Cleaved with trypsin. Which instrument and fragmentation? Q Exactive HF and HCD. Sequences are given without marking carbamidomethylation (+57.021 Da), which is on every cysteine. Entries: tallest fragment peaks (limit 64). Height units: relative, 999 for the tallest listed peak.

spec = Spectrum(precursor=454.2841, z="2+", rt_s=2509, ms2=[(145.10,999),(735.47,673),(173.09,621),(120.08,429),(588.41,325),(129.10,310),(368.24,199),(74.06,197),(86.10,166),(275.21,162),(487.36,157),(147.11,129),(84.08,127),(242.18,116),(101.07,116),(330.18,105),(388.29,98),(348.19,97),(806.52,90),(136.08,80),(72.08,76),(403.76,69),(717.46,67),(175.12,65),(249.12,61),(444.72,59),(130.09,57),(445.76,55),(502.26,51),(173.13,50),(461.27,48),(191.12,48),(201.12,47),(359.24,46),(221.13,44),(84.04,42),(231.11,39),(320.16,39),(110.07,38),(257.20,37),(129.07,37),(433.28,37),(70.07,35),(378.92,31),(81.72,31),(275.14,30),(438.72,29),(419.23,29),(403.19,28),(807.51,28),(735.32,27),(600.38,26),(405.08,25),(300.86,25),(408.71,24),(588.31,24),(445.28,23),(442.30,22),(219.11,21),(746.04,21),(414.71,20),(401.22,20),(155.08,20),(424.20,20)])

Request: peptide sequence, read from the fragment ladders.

Precursor: m/z 454.2841; charge: 2+; neutral mass: 906.554 Da.

The y series is read from the C-terminus and starts from water plus a proton (19.018):
y1 147.11: +128.09 = K
y2 275.21: +128.10 = K
y3 388.29: +113.08 = L/I
y4 487.36: +99.07 = V
y5 588.41: +101.05 = T
y6 735.47: +147.06 = F
y7 806.52: +71.05 = A
MH+ exceeds the last y ion by 101.04, corresponding to T

With a proton (1.007) as the starting point, the b ladder from the N-terminus reads:
b2 173.09: +172.08 = a gap, perhaps A + T
b3 320.16: +147.07 = F

This spectrum was matched to TAFTVIKK, which has a computed mass of 906.554 Da. These steps cannot tell L from I.

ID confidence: very strong
Peaks accounted for:
147.11 → y1
275.21 → y2
388.29 → y3
487.36 → y4
588.41 → y5
735.47 → y6
368.24 → y6^2
806.52 → y7
403.76 → y7^2
173.09 → b2
320.16 → b3
129.10 → y1-H2O
130.09 → y1-NH3
257.20 → y2-H2O
717.46 → y6-H2O
359.24 → y6-H2O^2
155.08 → b2-H2O
403.19 → b4-H2O
502.26 → b5-H2O
74.06 → a1
145.10 → a2
445.28 → prec-H2O^2
445.76 → prec-NH3^2
173.13 → int(TV-CO)
191.12 → int(AF-CO)
201.12 → int(TV)
219.11 → int(AF)
221.13 → int(FT-CO)
231.11 → int(FT-H2O)
242.18 → int(IK)
249.12 → int(FT)
330.18 → int(FTV-H2O)
348.19 → int(FTV)
419.23 → int(AFTV)
461.27 → int(FTVI)
72.08 → V immonium
84.08 → K-NH3 immonium
86.10 → L/I immonium
120.08 → F immonium